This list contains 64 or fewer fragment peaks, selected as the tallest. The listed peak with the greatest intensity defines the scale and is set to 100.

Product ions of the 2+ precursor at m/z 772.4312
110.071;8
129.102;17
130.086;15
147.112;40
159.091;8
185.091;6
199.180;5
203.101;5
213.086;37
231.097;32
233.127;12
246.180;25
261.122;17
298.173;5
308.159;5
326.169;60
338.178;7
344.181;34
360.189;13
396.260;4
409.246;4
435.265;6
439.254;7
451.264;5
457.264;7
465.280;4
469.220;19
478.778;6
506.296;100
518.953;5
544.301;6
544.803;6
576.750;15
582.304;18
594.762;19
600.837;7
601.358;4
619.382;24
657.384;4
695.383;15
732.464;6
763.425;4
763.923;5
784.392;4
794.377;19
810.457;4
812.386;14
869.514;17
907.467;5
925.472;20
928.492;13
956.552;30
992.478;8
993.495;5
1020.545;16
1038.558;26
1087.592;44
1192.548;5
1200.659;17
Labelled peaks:
| m/z | ion |
|---|---|
| 147.112 | y1 +K |
| 246.180 | y2 +V |
| 409.246 | y3 +Y |
| 506.296 | y4 +P |
| 619.382 | y5 +L |
| 732.464 | y6 +I |
| 869.514 | y7 +H |
| 435.265 | y7^2 |
| 956.552 | y8 +S |
| 478.778 | y8^2 |
| 1087.592 | y9 +M |
| 544.301 | y9^2 |
| 1200.659 | y10 +I |
| 600.837 | y10^2 |
| 657.384 | y11^2 +I |
| 231.097 | b2 +ET |
| 344.181 | b3 +I |
| 457.264 | b4 +I |
| 812.386 | b7 +MSH |
| 925.472 | b8 +I |
| 1038.558 | b9 +L |
| 129.102 | y1-H2O |
| 130.086 | y1-NH3 |
| 213.086 | b2-H2O |
| 326.169 | b3-H2O |
| 439.254 | b4-H2O |
| 794.377 | b7-H2O |
| 907.467 | b8-H2O |
| 1020.545 | b9-H2O |
| 203.101 | a2 |
| 763.425 | precursor-H2O^2 |
| 763.923 | precursor-NH3^2 |
| 233.127 | int PY-CO |
| 261.122 | int PY |
| 338.178 | int SHI |
| 360.189 | int PYV |
| 451.264 | int SHIL |
| 469.220 | int IMSH |
| 110.071 | imm. H |
| 544.803 | y9^2 iso1 |
Best candidate: ETIIMSHILPYVK
Confidence: firm
PTMs: none
Molecular formula: C72H118N16O19S
Calculated mass: 1542.8480 Da
Error: -0.1 ppm
Matched intensity: 83%
Bond coverage: 11 of 12
Measured neutral mass: 1542.848 Da
Order taken from the database: E1-T2

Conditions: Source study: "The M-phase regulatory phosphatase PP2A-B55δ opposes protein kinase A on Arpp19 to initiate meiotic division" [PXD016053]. The biological source of the sample is Xenopus laevis. The study asks which phosphatase dephosphorylates Arpp19 at serine 109 to release Xenopus oocytes from prophase arrest in response to progesterone, and identifies PP2A-B55δ. Proteomic analysis by LC-MS/MS was used in support of this work. Proteolytic enzyme: trypsin. The instrument was Q Exactive Plus.